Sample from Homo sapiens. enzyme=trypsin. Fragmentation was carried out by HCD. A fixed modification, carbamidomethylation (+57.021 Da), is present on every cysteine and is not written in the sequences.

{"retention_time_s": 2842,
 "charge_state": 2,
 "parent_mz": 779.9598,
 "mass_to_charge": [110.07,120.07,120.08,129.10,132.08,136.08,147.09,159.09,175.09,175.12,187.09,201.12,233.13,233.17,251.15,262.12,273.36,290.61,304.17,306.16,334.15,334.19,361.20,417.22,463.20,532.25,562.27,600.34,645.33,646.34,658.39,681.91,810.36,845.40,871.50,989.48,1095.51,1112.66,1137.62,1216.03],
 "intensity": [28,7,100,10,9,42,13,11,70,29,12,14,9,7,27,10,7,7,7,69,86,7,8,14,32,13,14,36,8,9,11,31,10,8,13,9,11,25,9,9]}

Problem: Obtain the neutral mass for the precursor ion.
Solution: It comes to 1557.905 Da, via (m/z − 1.00728) × 2.

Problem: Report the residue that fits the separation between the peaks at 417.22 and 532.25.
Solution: gap=115.03; residue=asparagine (N) with deamidation; residue mass=115.03

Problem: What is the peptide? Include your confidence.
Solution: VPHLQILILN[+0.9840]QNR (0.90)

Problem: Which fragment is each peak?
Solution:
Imm-H: 110.07
y1: 175.12
b3: 334.19
y3: 417.22
y4: 532.25
y5: 645.33
y11(2+): 681.91
y7: 871.50
y9: 1112.66

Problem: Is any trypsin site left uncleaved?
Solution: Missed sites: 0.